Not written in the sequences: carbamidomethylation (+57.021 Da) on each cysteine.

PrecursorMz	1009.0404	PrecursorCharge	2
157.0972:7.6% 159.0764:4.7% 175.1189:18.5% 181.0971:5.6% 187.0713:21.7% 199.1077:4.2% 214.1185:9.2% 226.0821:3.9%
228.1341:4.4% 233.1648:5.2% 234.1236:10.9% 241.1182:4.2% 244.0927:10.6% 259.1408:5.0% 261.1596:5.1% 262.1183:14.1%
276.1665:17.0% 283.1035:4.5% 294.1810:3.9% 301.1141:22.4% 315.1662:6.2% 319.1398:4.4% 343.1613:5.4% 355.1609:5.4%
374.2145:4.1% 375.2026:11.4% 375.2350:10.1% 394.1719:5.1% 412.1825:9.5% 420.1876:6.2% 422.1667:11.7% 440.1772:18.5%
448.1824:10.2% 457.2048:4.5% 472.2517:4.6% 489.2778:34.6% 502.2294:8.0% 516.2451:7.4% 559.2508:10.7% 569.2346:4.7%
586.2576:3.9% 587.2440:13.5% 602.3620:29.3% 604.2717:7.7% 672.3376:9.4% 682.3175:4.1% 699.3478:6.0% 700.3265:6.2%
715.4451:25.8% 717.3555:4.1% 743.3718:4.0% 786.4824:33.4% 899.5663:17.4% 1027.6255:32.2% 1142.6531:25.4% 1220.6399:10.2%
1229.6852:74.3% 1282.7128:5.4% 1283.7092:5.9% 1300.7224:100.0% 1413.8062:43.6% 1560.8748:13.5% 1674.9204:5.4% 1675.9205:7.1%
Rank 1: GVGENFLASDQLALLNVTR
Reliability: very high, 99%
Modifications: none | Molecular formula: C88H145N25O29 | Monoisotopic mass: 2016.0640 Da | Mass error: +1.1 ppm | Share of listed intensity explained: 86% | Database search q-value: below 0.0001 | Source protein: Glutamine--fructose-6-phosphate aminotransferase [isomerizing] (glmS, B6EN88) | Protein positions: 184-202 | Neutral mass: 2016.066 Da | Stretches of unproven order: G1-V2
What each peak is:
ion	m/z
y12	1300.7224
y11	1229.6852
y13	1413.8062
y4	489.2778
y7	786.4824
y9	1027.6255
y5	602.3620
y6	715.4451
y10	1142.6531
int(GEN)	301.1141
int(GE)	187.0713
b5-NH3	440.1772
y1	175.1189
y8	899.5663
y2	276.1665
int(NF)	262.1183
b6-NH3	587.2440
y14	1560.8748
int(NFL)	375.2026
int(NF-CO)	234.1236
int(EN)	244.0927
int(GENF)	448.1824
y3	375.2350
b3	214.1185
b6	604.2717
b2	157.0972
y15 isotope	1675.9205
a4	315.1662
b7-NH3	700.3265
b7-H2O	699.3478
y12-H2O isotope	1283.7092
y15	1674.9204
b4	343.1613
y12-H2O	1282.7128
int(FL-CO)	233.1648
int(FL)	261.1596
y2-NH3	259.1408
int(AS)	159.0764
y4-NH3	472.2517
b5	457.2048
int(GEN-H2O)	283.1035
int(LN)	228.1341
b7	717.3555
b6-H2O	586.2576
int(EN-H2O)	226.0821

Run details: The sample comes from Aliivibrio salmonicida LFI1238. Sample details: strain: LFI1238; medium: minimal medium with 1% beta-chitin as sole carbon source; time: mid-exponential phase. Enzyme used for proteolysis: trypsin. The instrument in this experiment was Q Exactive; ions were fragmented by HCD.